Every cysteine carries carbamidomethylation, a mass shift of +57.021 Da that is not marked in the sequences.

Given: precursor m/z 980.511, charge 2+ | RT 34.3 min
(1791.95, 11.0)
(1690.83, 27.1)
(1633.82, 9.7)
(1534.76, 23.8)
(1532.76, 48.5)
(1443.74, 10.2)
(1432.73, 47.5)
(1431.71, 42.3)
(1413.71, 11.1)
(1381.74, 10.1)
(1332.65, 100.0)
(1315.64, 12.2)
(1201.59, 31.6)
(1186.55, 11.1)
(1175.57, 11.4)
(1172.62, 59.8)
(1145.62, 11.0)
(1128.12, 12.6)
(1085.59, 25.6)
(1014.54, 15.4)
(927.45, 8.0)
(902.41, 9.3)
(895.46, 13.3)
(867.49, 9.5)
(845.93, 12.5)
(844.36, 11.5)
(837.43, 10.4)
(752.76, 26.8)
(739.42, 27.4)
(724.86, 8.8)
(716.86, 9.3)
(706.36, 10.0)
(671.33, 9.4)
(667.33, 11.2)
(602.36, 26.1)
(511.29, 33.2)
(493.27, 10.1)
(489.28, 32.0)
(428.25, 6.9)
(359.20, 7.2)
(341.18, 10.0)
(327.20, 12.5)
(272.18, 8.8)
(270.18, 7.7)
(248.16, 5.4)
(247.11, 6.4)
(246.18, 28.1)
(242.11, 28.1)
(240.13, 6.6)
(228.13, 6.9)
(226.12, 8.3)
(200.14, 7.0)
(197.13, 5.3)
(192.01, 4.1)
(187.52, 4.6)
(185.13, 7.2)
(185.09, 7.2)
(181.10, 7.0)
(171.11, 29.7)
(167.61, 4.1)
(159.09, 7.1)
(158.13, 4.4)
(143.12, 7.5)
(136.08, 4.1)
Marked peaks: 143.12 is a_2; 159.09 is imm(W); 171.11 is b_2; 246.18 is y_2; 270.18 is b_3; 327.20 is b_4; 428.25 is b_5; 489.28 is y_4; 511.29 is b_6-H2O; 602.36 is y_5; 739.42 is y_6; 845.93 is y_15^2+; 867.49 is y_7; 895.46 is y_16^2+; 1085.59 is y_9; 1172.62 is y_10; 1315.64 is y_11-NH3; 1332.65 is y_11; 1413.71 is y_12-H2O; 1431.71 is y_12; 1532.76 is y_13; 1633.82 is y_14; 1690.83 is y_15
Proposed peptides:
1. GLVGTTVCSAFQHLGWVK (confidence 99%)
Modifications: only the fixed ones
Elemental formula: C89H138N24O24S
Calculated mass: 1959.0037 Da
Intensity explained: 56%

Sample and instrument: The sample under study is from Homo sapiens. Conditions of this sample: run type: fraction series; strain: Hep3B; material: cells; health: hepatocellular carcinoma; method: Q Exactive, data-dependent LC-MS/MS; fraction: fraction 22. Fragment ions were generated by HCD.